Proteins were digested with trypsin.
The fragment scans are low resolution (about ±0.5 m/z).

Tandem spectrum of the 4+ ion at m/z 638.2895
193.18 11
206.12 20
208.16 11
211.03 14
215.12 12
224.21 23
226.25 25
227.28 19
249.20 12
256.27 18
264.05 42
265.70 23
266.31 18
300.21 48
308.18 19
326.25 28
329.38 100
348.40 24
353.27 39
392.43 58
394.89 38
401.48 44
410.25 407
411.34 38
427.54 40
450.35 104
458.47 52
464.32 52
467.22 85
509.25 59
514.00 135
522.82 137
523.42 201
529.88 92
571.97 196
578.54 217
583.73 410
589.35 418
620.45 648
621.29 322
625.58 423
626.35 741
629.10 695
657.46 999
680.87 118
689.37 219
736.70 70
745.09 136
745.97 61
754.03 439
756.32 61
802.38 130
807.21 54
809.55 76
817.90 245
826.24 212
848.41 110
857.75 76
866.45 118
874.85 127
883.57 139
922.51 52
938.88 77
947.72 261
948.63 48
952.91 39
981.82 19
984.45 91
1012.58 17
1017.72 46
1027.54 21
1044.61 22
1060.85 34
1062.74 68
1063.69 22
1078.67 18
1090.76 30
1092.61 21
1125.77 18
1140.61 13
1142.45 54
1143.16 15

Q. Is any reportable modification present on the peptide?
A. Yes, this peptide has a heavy SILAC label on K21.

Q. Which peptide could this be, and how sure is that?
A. GSHEFDENQEVHQNNQPEYLK(+8) (almost certain, 99%)

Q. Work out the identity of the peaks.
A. 206.12 (b4^2+), 264.05 (b3-H2O), 329.38 (y5^2+), 450.35 (y7^2+), 522.82 (b9^2+), 583.73 (y14^3+), 589.35 (b15^3+), 657.46 (y5), 689.37 (y11^2+), 745.09 (y12-H2O^2+), 754.03 (y12^2+), 802.38 (b7), 826.24 (b14^2+), 883.57 (b15^2+), 947.72 (b16^2+)

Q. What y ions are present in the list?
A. y5, y7, y11, y12 and y14.

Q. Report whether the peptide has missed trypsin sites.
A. No missed cleavages.